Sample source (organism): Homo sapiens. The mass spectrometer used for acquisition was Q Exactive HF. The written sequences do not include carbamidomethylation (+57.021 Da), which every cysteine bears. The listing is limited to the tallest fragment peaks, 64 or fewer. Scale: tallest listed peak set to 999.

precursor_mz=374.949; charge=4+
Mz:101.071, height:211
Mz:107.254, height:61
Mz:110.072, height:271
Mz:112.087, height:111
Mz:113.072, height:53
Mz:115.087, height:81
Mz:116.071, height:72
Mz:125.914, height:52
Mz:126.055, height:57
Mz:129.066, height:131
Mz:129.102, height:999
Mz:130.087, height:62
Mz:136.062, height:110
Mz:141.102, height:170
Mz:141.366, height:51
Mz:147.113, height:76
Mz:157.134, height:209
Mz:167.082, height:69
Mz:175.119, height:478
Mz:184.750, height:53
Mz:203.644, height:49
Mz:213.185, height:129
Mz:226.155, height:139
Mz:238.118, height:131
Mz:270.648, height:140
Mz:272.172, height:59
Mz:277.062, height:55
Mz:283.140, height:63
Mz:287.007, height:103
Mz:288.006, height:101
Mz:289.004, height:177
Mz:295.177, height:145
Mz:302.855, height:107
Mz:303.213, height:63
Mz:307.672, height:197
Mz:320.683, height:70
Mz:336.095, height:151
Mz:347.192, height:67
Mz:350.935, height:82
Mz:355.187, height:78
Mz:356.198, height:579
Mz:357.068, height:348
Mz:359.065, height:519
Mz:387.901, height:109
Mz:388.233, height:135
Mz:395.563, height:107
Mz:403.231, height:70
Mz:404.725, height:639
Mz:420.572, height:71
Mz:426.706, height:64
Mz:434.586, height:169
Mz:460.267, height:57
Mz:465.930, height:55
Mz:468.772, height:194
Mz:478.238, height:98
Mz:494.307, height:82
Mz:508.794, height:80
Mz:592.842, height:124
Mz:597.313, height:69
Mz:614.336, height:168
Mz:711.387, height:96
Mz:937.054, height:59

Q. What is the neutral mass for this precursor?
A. 1495.767 Da, calculated as (m/z − 1.00728) × 4.

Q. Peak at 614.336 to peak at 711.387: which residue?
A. A residue mass of 97.053, that of proline (P), matches the observed gap of 97.051.

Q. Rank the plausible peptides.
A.
#1 PAS[Phospho]PKKPPPGERR [99%]

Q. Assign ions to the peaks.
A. R-NH3 immonium (112.087) | a2 (141.102) | y1 (175.119) | b3-H3PO4 (238.118) | y5 2+ (307.672) | b3 (336.095) | y6-H2O 2+ (347.192) | y6 2+ (356.198) | y10 3+ (387.901) | y10 3+ isotope (388.233) | y7 2+ (404.725) | y3 (460.267) | y8 2+ (468.772) | y5-NH3 (597.313) | y5 (614.336) | y6 (711.387)